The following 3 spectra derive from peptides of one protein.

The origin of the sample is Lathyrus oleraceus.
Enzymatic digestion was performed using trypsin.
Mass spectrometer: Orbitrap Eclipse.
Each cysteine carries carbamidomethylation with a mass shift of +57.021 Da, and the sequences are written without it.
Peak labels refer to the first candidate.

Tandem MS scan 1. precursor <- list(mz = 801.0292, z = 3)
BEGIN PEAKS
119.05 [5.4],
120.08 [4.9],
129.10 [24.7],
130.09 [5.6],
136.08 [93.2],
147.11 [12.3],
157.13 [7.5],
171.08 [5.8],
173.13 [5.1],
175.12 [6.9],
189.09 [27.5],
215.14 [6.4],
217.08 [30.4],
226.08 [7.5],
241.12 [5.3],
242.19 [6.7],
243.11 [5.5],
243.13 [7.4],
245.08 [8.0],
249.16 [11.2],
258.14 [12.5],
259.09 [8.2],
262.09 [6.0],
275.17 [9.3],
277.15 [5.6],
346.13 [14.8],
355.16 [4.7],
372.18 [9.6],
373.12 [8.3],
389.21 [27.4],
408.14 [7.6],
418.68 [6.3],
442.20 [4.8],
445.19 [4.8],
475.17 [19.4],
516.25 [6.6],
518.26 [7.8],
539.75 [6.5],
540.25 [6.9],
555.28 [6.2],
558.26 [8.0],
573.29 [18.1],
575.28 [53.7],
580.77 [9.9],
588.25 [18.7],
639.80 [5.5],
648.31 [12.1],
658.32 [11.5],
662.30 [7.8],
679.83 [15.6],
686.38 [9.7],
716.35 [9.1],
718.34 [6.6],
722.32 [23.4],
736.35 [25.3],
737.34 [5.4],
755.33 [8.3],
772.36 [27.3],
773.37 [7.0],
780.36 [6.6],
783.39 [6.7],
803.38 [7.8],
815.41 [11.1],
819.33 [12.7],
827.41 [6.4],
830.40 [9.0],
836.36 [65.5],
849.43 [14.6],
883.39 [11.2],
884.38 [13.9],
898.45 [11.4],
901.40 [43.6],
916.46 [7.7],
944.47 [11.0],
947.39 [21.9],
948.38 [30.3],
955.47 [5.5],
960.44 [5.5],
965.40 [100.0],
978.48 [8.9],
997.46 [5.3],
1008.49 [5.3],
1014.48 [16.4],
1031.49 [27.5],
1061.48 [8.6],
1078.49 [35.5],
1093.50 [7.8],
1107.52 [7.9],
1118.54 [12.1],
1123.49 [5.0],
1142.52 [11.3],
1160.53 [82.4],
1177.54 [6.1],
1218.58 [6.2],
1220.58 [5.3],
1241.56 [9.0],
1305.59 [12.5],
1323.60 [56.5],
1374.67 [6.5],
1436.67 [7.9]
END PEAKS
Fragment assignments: 147.11 y1, 275.17 y2, 389.21 y3, 518.26 y4, 575.28 y5, 722.32 y6, 836.36 y7, 418.68 y7^2, 965.40 y8, 1078.49 y9, 539.75 y9^2, 1241.56 y10, 217.08 b2, 346.13 b3, 475.17 b4, 588.25 b5, 716.35 b6, 803.38 b7, 916.46 b8, 1031.49 b9, 516.25 b9^2, 1160.53 b10, 580.77 b10^2, 1323.60 b11, 662.30 b11^2, 1436.67 b12, 129.10 y1-H2O, 130.09 y1-NH3, 258.14 y2-NH3, 658.32 y6-CH4SO, 772.36 y7-CH4SO, 819.33 y7-NH3, 901.40 y8-CH4SO, 947.39 y8-H2O, 948.38 y8-NH3, 1014.48 y9-CH4SO, 898.45 b8-H2O, 1142.52 b10-H2O, 1305.59 b11-H2O, 189.09 a2, 215.14 int. EL-CO, 242.19 int. LK, 243.11 int. NQ, 243.13 int. EL, 245.08 int. DE, 249.16 int. YI-CO, 259.09 int. EE, 262.09 int. NM[+15.9949], 277.15 int. YI, 408.14 int. DEY, 445.19 int. SLDE, 136.08 imm. Y, 540.25 y9^2 13C
Peptide call: SEEELKSLDEYIENM[+15.9949]GENQK
Estimated confidence: confident

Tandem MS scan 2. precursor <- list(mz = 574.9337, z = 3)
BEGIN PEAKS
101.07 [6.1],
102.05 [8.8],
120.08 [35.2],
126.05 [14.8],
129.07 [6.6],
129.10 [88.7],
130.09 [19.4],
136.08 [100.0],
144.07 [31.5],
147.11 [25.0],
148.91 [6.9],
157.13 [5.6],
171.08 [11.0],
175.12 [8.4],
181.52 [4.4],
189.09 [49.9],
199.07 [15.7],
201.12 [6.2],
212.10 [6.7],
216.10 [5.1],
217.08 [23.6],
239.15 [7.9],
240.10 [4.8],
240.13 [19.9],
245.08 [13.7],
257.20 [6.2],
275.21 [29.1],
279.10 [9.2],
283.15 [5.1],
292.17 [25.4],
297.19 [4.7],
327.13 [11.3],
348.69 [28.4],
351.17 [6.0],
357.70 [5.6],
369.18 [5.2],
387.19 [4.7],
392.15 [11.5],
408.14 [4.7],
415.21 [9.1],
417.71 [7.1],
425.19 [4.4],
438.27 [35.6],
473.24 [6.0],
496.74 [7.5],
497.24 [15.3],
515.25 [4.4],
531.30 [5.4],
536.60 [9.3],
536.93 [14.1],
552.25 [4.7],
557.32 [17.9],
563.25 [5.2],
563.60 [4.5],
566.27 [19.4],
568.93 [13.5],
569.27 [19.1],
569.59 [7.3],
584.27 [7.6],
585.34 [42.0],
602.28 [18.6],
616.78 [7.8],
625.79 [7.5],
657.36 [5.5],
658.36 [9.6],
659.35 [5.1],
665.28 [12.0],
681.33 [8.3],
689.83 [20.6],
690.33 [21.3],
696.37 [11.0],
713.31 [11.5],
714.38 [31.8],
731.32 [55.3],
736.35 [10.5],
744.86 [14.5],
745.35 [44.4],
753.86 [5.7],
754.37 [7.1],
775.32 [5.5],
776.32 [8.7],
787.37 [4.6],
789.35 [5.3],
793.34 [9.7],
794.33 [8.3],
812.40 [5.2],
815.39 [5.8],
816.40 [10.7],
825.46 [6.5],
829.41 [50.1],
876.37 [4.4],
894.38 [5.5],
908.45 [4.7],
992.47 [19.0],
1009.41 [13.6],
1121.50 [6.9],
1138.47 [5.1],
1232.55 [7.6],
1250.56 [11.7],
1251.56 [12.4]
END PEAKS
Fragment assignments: 147.11 y1, 275.21 y2, 438.27 y3, 585.34 y4, 714.38 y5, 357.70 y5^2, 829.41 y6, 415.21 y6^2, 992.47 y7, 496.74 y7^2, 1121.50 y8, 1250.56 y9, 625.79 y9^2, 689.83 y10^2, 753.86 y11^2, 536.60 y12^3, 217.08 b2, 473.24 b4, 602.28 b5, 731.32 b6, 894.38 b7, 1009.41 b8, 129.10 y1-H2O, 130.09 y1-NH3, 257.20 y2-H2O, 696.37 y5-H2O, 348.69 y5-H2O^2, 552.25 y8-H2O^2, 1232.55 y9-H2O, 616.78 y9-H2O^2, 681.33 y10-NH3^2, 744.86 y11-H2O^2, 745.35 y11-NH3^2, 199.07 b2-H2O, 327.13 b3-H2O, 584.27 b5-H2O, 713.31 b6-H2O, 876.37 b7-H2O, 189.09 a2, 568.93 parent-H2O^3, 245.08 int. DE, 279.10 int. YD, 292.17 int. YK, 369.18 int. KEE-H2O, 387.19 int. KEE, 392.15 int. DEF, 408.14 int. EYD, 515.25 int. QKEE, 101.07 imm. Q, 102.05 imm. E, 120.08 imm. F, 136.08 imm. Y, 536.93 y12^3 13C, 569.27 parent-H2O^3 13C, 690.33 y10^2 13C, 754.37 y11^2 13C, 1251.56 y9 13C
Peptide call: DTQKEEYDEFYKK
Estimated confidence: confident

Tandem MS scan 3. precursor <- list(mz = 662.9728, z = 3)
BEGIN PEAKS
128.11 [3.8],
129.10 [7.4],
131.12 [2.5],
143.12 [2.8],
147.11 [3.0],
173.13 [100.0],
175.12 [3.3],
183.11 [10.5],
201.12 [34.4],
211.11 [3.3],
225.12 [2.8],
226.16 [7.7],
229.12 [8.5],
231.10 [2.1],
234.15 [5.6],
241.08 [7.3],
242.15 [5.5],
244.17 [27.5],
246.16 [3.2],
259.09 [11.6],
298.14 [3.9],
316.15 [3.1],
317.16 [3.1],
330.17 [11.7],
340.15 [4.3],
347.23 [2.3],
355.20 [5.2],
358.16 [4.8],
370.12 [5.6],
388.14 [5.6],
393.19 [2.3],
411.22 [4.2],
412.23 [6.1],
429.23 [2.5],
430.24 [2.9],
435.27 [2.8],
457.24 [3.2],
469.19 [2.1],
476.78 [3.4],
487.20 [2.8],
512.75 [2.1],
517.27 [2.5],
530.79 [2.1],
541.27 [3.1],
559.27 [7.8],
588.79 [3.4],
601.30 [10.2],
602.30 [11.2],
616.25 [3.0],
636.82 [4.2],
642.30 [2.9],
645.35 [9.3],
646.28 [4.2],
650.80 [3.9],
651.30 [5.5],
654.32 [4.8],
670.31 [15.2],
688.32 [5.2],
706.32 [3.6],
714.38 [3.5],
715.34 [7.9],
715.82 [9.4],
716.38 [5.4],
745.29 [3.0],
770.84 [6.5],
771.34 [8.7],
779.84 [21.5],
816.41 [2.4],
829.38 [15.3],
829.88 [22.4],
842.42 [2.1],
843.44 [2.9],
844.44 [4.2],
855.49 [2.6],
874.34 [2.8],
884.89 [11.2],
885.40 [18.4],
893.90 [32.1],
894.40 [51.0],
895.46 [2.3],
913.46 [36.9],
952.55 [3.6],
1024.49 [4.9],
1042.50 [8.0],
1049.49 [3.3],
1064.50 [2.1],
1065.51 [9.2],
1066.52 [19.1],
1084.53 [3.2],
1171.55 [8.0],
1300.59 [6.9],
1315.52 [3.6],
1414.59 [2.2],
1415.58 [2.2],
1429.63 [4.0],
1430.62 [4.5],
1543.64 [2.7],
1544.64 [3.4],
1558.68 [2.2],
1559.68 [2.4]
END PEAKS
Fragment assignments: 147.11 y1, 244.17 y2, 559.27 y5, 688.32 y6, 816.41 y7, 913.46 y8, 457.24 y8^2, 1042.50 y9, 1171.55 y10, 1300.59 y11, 650.80 y11^2, 1429.63 y12, 1558.68 y13, 779.84 y13^2, 829.38 y14^2, 893.90 y15^2, 201.12 b2, 330.17 b3, 429.23 b4, 129.10 y1-H2O, 226.16 y2-H2O, 355.20 y3-H2O, 541.27 y5-H2O, 670.31 y6-H2O, 895.46 y8-H2O, 1024.49 y9-H2O, 512.75 y9-H2O^2, 770.84 y13-H2O^2, 884.89 y15-H2O^2, 183.11 b2-H2O, 411.22 b4-H2O, 173.13 a2, 211.11 int. VE-H2O, 229.12 int. VE, 231.10 int. EE-CO, 241.08 int. EE-H2O, 259.09 int. EE, 340.15 int. EVE-H2O, 358.16 int. EVE, 370.12 int. EEE-H2O, 388.14 int. EEE, 487.20 int. EVEE, 651.30 y11^2 13C, 771.34 y13-H2O^2 13C, 829.88 y14^2 13C, 885.40 y15-H2O^2 13C, 894.40 y15^2 13C, 1430.62 y12 13C, 1559.68 y13 13C
Peptide call: TVEVEEEEEPKEGEEPK
Estimated confidence: confident

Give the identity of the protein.
Histidine kinase/HSP90-like ATPase domain-containing protein (KIW84_022757, A0A9D4YFN9, Pisum sativum).

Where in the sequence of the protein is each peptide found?
TVEVEEEEEPKEGEEPK (302-318), DTQKEEYDEFYKK (353-365), SEEELKSLDEYIENMGENQK (524-543).

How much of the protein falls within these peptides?
6% of the sequence (50 out of 795 residues).